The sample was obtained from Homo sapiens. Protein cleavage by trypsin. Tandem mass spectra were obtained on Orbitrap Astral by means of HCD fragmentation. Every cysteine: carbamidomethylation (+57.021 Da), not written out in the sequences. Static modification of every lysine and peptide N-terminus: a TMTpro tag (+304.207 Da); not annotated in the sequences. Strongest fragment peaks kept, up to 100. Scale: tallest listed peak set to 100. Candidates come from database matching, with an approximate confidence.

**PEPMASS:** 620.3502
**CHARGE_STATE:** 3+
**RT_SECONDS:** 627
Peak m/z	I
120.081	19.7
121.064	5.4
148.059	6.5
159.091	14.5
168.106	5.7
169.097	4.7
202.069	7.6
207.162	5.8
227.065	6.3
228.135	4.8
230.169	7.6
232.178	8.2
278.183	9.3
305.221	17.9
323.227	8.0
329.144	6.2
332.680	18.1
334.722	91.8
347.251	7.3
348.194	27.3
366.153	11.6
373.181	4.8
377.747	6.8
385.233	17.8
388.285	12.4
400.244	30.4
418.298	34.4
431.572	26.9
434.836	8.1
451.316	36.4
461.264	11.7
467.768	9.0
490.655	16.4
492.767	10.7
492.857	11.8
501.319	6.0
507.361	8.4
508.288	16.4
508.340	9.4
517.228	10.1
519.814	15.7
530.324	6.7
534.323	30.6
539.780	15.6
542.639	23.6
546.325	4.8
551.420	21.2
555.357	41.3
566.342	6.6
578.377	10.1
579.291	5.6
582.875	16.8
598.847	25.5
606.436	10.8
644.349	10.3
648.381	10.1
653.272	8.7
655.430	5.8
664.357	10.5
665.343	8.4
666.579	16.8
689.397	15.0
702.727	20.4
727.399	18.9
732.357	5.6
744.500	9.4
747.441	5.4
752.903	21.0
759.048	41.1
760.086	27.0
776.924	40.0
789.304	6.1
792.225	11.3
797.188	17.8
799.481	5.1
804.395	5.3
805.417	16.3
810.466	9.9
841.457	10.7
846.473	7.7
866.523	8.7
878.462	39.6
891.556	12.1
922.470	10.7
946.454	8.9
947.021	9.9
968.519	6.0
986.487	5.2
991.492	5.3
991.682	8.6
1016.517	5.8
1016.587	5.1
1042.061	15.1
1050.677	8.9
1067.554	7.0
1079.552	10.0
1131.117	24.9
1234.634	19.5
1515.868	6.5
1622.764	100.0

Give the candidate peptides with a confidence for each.
LHLMFSLM[+15.9949]DK - 90%

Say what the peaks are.
mz,ion
451.316,y1
566.342,y2
418.298,b1
555.357,b2
278.183,b2²⁺
334.722,b3²⁺
799.481,b4
400.244,b4²⁺
508.288,b6-H2O²⁺
348.194,internal FSL
120.081,immonium F

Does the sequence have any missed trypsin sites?
There are none.

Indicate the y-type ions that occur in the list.
y1 and y2.

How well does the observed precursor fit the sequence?
The error is -2.9 ppm relative to the theoretical m/z of 620.3520.